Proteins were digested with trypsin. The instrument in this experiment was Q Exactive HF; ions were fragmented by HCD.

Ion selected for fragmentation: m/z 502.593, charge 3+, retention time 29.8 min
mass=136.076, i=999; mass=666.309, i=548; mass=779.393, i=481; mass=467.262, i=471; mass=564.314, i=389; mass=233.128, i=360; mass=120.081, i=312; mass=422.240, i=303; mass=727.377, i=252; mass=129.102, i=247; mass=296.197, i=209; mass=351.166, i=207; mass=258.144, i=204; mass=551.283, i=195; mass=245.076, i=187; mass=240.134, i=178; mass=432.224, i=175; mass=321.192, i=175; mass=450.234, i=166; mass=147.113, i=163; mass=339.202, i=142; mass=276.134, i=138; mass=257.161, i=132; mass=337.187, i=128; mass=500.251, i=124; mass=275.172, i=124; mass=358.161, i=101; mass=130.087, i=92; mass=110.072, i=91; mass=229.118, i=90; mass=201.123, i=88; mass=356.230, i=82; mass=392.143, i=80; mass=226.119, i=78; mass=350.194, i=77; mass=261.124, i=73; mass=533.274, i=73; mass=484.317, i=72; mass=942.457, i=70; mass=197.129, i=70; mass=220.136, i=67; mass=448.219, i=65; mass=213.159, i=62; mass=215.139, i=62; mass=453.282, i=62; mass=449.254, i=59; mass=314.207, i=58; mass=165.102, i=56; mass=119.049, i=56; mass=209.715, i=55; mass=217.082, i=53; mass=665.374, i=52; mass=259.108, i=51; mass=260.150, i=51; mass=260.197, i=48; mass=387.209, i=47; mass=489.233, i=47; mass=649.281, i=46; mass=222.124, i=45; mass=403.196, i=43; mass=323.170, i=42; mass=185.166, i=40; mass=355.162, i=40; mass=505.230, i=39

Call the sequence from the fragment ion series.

Converting the precursor at m/z 502.593 (3+) to neutral mass gives 1504.757 Da.

Starting from water plus a proton (19.018), the y series reads from the C-terminus:
y1 147.113: +128.095 = K
y2 275.172: +128.059 = Q
y3 422.240: +147.068 = F
y4 551.283: +129.043 = E
y5 666.309: +115.026 = D
y6 779.393: +113.084 = L/I
y7 942.457: +163.064 = Y
Beyond the last y ion, up to the whole peptide (MH+): 563.31 = an unread stretch

The b ions, taken from the N-terminus, build up from a proton (1.007):
b 240.134: +239.127 = an unread stretch
b 339.202: +99.068 = V
b 467.262: +128.060 = Q
b 564.314: +97.052 = P
b 727.377: +163.063 = Y

That gives (239.127 Da)VQPYLDEFQK; these steps do not settle the rest. L is written for L/I.

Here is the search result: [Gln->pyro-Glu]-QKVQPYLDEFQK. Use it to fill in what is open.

Gap 239.127 -> [Gln->pyro-Glu]-QK (239.127)
Calculated mass 1504.756 Da; observed 1504.757 Da.

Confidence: 0.99
Peak assignments: imm(F) (120.081), y1-H2O (129.102), y1-NH3 (130.087), imm(Y) (136.076), y1 (147.113), int LD-CO (201.123), int DE-CO (217.082), b2-H2O (222.124), int QP (226.119), int LD (229.118), int PY-CO (233.128), b2 (240.134), int DE (245.076), y2-H2O (257.161), y2-NH3 (258.144), int PY (261.124), y2 (275.172), int FQ (276.134), b3-H2O (321.192), b3 (339.202), int KVQ (356.230), int LDE (358.161), int DEF (392.143), y3 (422.240), b4-H2O (449.254), b4-NH3 (450.234), int KVQP (453.282), b4 (467.262), int PYLD (489.233), int LDEF (505.230), y4-H2O (533.274), y4 (551.283), b5 (564.314), y5-NH3 (649.281), y5 (666.309), b6 (727.377), y6 (779.393), y7 (942.457)